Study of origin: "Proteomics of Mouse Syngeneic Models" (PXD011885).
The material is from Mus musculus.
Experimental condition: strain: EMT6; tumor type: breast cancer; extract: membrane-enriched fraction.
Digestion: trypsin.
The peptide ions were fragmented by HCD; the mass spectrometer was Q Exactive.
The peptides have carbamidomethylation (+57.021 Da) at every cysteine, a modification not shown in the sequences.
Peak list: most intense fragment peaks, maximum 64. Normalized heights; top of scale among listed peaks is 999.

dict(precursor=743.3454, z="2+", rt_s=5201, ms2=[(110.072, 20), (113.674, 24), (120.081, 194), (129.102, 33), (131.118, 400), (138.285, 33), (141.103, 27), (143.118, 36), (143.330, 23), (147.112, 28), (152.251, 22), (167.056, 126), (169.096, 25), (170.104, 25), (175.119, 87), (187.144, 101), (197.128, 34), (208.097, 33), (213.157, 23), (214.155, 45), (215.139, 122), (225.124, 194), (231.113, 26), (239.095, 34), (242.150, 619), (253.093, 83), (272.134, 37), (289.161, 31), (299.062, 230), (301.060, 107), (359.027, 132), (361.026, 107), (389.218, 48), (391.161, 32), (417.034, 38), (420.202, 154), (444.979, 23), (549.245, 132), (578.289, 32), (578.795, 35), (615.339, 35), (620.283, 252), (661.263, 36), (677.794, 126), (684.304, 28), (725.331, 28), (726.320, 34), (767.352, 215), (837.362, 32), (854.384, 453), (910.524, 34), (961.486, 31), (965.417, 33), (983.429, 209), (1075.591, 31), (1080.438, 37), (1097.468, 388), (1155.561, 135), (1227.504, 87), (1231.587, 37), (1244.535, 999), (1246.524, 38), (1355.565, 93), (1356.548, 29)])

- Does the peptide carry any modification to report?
  No, nothing to report.

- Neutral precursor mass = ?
  First m/z − 1.00728, then × 2: 1484.676 Da.

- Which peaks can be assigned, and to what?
  120.081: imm(F)
175.119: y1
214.155: a2
225.124: b2-NH3
242.150: b2
272.134: y2-NH3
289.161: y2
389.218: b3
391.161: internal-FNE
420.202: y3
549.245: y4
620.283: y5
677.794: y11-H2O++
767.352: y6
837.362: y7-NH3
854.384: y7
965.417: y8-H2O
983.429: y8
1080.438: y9-NH3
1097.468: y9
1227.504: y10-NH3
1244.535: y10
1355.565: y11-NH3

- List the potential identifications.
  * IQFNESFAEMNR (0.99)